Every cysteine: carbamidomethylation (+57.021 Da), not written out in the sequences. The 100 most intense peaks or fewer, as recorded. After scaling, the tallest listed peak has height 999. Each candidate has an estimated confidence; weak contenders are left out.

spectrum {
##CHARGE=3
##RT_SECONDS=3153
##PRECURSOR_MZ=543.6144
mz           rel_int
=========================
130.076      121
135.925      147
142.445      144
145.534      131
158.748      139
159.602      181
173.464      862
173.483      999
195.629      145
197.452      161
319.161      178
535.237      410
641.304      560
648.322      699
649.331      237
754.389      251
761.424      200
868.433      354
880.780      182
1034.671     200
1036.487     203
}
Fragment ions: 319.16 y(3) | 535.24 y(5) | 648.32 y(6) | 641.30 b(5) | 754.39 b(6) | 868.43 b(7) | 649.33 y(6) isotope
Match: HNLEFINILTDDGK
Match probability: 0.90
Elemental formula: C72H113N19O24; Explained intensity: 41%; Protein match: Valine--tRNA ligase, mitochondrial (vrs1, B6JVM8); Protein positions: 404-417; Taxon: Schizosaccharomyces japonicus; Residues the ladder does not order: H1-F5, T10-D11, D12-K14

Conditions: The sample analysed here came from Schizosaccharomyces japonicus. Cells lysed in RIPA buffer; biotinylated proteins captured on streptavidin beads, trypsin-digested, desalted on SOLAµ plates; label-free nanoLC-MS/MS (Easy-nLC 1200, 60-min C18 gradient) on Orbitrap Fusion; MaxQuant search. Conditions of this sample: material: vegetative cells; genotype: Pab2-TurboID fusion; treatment: bait: Pab2-TurboID proximity labeling; extract: streptavidin enrichment of biotinylated proteins. Protease for the digest: trypsin. Instrument used: Orbitrap Fusion. Fragmentation used: HCD.